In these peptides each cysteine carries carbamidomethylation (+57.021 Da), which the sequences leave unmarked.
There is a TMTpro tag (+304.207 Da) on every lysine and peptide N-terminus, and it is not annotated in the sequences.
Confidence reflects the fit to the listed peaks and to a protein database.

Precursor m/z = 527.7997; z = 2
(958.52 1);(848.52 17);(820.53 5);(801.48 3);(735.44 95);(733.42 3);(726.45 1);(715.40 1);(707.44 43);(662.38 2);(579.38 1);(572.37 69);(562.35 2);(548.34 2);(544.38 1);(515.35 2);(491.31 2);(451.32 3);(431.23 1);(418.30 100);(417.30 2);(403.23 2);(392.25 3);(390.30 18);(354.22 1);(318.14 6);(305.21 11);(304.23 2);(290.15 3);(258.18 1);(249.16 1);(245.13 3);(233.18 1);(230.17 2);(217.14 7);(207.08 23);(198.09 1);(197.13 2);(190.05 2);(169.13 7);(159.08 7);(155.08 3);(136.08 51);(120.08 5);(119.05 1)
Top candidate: LPGYLMG
Assignment confidence: 0.90
Mods: only the fixed ones | Chemical formula: C43[13C]7H80N8[15N]2O12S | Precursor mass error: -0.5 ppm | Bonds covered: 5 of 6 | Protein: Oligosaccharyltransferase complex subunit OSTC (Ostc, B0K025) | Species: Rattus norvegicus | Measured neutral mass: 1053.585 Da | Residues the ladder does not order: M6-G7
Assigned peaks: 207.08 y2, 418.30 b1, 515.35 b2, 572.37 b3, 735.44 b4, 848.52 b5, 390.30 a1, 544.38 a3, 707.44 a4, 820.53 a5, 155.08 internal PG, 217.14 internal LM-CO, 245.13 internal LM, 318.14 internal PGY, 431.23 internal PGYL, 136.08 imm. Y, 305.21 tag ion

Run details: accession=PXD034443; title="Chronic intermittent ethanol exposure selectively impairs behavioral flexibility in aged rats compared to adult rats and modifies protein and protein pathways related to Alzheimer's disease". The biological source of the sample is Rattus norvegicus. Sample conditions: material: hippocampus; time: young adult (8 weeks old at start); tmt mix: ethanol gavage and water gavage rats; fraction: 13. The sample was digested using trypsin. Measurements were performed with Q Exactive HF as the instrument.